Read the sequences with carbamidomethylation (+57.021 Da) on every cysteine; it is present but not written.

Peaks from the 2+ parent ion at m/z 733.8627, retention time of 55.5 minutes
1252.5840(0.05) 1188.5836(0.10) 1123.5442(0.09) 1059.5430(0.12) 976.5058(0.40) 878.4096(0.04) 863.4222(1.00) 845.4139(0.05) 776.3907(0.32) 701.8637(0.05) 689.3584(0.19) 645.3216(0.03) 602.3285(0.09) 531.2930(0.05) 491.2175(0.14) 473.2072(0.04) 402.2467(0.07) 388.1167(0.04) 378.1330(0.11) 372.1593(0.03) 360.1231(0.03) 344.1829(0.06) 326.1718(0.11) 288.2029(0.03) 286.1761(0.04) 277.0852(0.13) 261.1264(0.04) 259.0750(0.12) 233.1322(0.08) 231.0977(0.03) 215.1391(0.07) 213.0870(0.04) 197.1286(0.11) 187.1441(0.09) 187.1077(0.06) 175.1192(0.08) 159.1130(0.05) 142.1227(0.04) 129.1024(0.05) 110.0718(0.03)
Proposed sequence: ITEM[Oxidation]ISSSAENIR
Conf.: 99%
Mods: oxidation on M4
Calculated mass: 1465.7083 Da
Error: +1.8 ppm
Intensity explained: 90%
Observed mass: 1465.711 Da
Annotation: 175.1192: y1; 288.2029: y2; 402.2467: y3; 531.2930: y4; 602.3285: y5; 689.3584: y6; 776.3907: y7; 863.4222: y8; 976.5058: y9; 1123.5442: y10; 1252.5840: y11; 215.1391: b2; 344.1829: b3; 491.2175: b4; 845.4139: y8-H2O; 1059.5430: y10-CH4SO; 1188.5836: y11-CH4SO; 197.1286: b2-H2O; 326.1718: b3-H2O; 473.2072: b4-H2O; 187.1441: a2; 701.8637: precursor-CH4SO++; 213.0870: internal TE-H2O; 231.0977: internal TE; 233.1322: internal M[Oxidation]I-CO; 259.0750: internal EM[Oxidation]-H2O; 261.1264: internal M[Oxidation]I; 277.0852: internal EM[Oxidation]; 360.1231: internal TEM[Oxidation]-H2O; 378.1330: internal TEM[Oxidation]

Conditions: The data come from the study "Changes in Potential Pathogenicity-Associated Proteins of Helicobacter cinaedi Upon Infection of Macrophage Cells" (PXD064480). Species of origin: Helicobacter cinaedi CCUG 18818 = ATCC BAA-847. Sample details: strain: ATCC BAA-847. The digest was prepared with trypsin. Spectra from Q Exactive HF.